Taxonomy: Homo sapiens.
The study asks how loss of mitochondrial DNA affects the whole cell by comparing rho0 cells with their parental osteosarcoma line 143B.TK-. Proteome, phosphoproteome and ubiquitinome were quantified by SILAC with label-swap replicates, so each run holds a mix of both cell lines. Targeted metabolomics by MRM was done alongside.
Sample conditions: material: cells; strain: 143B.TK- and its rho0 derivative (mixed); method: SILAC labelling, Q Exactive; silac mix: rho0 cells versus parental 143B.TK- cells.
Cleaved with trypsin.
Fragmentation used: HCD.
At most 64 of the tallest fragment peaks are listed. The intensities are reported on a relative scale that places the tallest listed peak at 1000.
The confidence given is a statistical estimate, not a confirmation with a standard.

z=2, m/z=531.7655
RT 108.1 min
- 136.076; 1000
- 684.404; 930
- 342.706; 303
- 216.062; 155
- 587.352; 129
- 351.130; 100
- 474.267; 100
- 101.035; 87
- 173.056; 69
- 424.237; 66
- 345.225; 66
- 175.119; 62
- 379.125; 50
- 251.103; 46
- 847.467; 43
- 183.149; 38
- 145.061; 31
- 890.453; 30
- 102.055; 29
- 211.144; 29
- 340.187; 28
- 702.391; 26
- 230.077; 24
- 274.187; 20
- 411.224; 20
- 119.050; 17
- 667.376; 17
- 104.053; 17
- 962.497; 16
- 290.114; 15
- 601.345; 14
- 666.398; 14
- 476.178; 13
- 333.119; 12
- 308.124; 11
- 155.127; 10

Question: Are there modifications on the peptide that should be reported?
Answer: Yes. Modification(s): carbamylation on the N-terminus.

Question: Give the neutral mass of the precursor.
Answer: From (m/z − 1.00728) × 2 we get 1061.516 Da.

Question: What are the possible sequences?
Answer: (+43.01)-GDYPLEAVR, probability 99%

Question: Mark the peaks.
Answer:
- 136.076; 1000 imm. Y
- 684.404; 930 y6
- 342.706; 303 y6^2
- 216.062; 155 b2
- 587.352; 129 y5
- 351.130; 100 a3
- 474.267; 100 y4
- 101.035; 87 b1
- 173.056; 69 ?
- 424.237; 66 y7^2
- 345.225; 66 y3
- 175.119; 62 y1
- 379.125; 50 b3
- 251.103; 46 ?
- 847.467; 43 y7
- 183.149; 38 int(PL-28)
- 145.061; 31 ?
- 890.453; 30 ?
- 102.055; 29 imm. E
- 211.144; 29 int(PL)
- 340.187; 28 int(PLE)
- 702.391; 26 ?
- 230.077; 24 ?
- 274.187; 20 y2
- 411.224; 20 int(PLEA)
- 119.050; 17 ?
- 667.376; 17 y6-17
- 104.053; 17 ?
- 962.497; 16 y8
- 290.114; 15 ?
- 601.345; 14 ?
- 666.398; 14 y6-18
- 476.178; 13 b4
- 333.119; 12 ?
- 308.124; 11 ?
- 155.127; 10 ?

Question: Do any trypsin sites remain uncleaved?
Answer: Zero missed sites.

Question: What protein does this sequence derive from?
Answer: Pyruvate kinase PKM (PKM, P14618), residues 368 to 376.

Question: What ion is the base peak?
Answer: Peak at m/z 136.076, assigned imm. Y: the immonium ion of tyrosine.